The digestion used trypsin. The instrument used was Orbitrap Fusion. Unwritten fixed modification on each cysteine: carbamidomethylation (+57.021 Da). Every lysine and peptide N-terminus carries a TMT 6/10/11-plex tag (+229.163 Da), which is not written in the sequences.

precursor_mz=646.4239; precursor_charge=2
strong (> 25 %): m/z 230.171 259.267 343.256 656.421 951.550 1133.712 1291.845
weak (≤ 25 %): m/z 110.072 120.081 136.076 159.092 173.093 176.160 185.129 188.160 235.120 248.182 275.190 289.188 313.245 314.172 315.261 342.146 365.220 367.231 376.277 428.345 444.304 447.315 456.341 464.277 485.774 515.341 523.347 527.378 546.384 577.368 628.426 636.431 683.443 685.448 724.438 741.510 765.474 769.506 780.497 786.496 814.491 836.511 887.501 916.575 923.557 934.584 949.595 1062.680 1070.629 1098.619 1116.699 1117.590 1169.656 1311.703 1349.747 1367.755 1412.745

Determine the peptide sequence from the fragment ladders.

Precursor m/z 646.4239, charge 2+, neutral mass 1290.833 Da.

Start at 19.018 (water plus a proton) and follow the y series from the C-terminus:
y1 376.277: +357.259 = K(+229.16)
y2 523.347: +147.070 = F
y3 636.431: +113.084 = L/I
y4 765.474: +129.043 = E
y5 836.511: +71.037 = A
y6 949.595: +113.084 = L/I
Step from the final y ion to the whole peptide (MH+): 342.25 = L/I with the terminal +229.16

In the b series, reading runs from the N-terminus and begins at a proton (1.007):
b1 343.256: +342.249 = L/I with the terminal +229.16
b2 456.341: +113.085 = L/I
b3 527.378: +71.037 = A
b4 656.421: +129.043 = E
b5 769.506: +113.085 = L/I
b6 916.575: +147.069 = F
MH+ - H2O - last b ion: 357.25 = K(+229.16)

The peptide IIAEIFK is the match, with a theoretical mass of 1290.832 Da. The mass differences alone cannot distinguish L from I.

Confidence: 99%
Ion assignments:
mz,ion
1291.85,parent
230.17,whole tag
656.42,b4
343.26,b1
949.60,y6
315.26,a1
836.51,y5
376.28,y1
523.35,y2
456.34,b2
769.51,b5
636.43,y3
527.38,b3
765.47,y4
628.43,a4
120.08,imm F
916.58,b6
314.17,IAE internal
741.51,a5
428.35,a2